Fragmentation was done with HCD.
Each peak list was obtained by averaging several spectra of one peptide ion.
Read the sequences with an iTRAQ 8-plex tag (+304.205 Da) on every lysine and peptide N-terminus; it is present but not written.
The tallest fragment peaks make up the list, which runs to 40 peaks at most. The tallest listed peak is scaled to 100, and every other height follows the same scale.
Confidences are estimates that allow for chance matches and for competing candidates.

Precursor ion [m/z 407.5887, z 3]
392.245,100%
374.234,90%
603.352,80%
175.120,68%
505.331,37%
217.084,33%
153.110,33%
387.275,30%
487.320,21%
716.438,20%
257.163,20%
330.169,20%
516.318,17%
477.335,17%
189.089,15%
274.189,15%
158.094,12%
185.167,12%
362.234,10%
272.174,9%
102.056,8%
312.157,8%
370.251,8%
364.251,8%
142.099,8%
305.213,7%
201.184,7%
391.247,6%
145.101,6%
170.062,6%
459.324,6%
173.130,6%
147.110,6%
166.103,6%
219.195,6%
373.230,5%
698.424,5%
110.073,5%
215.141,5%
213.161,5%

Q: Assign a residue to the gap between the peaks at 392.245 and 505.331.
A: The spacing comes out at 113.086. That corresponds to leucine or isoleucine (L/I), residue mass 113.084.

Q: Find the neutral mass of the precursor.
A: With 1.00728 as the proton mass, (m/z − 1.00728) × 3 = 1219.744 Da.

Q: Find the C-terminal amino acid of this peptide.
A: The residue is arginine (R).

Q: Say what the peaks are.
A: 175.120 -> y1 +R, 274.189 -> y2 +V, 387.275 -> y3 +L, 516.318 -> y4 +E, 603.352 -> y5 +S, 716.438 -> y6 +L, 392.245 -> b1 +S, 505.331 -> b2 +I, 158.094 -> y1-NH3, 257.163 -> y2-NH3, 370.251 -> y3-NH3, 698.424 -> y6-H2O, 487.320 -> b2-H2O, 364.251 -> a1, 477.335 -> a2, 185.167 -> int. LV-CO, 189.089 -> int. SE-CO, 213.161 -> int. LV, 217.084 -> int. SE, 312.157 -> int. LSE-H2O, 330.169 -> int. LSE, 102.056 -> imm. E, 305.213 -> cleaved tag

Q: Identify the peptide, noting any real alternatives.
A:
- SILSELVR [99%]

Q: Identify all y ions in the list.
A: y1, y2, y3, y4, y5 and y6.

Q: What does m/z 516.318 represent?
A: The ion y4 gives the peak at m/z 516.318; it corresponds to the last 4 residues (ELVR), charge 1+.

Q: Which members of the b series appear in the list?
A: b1 and b2.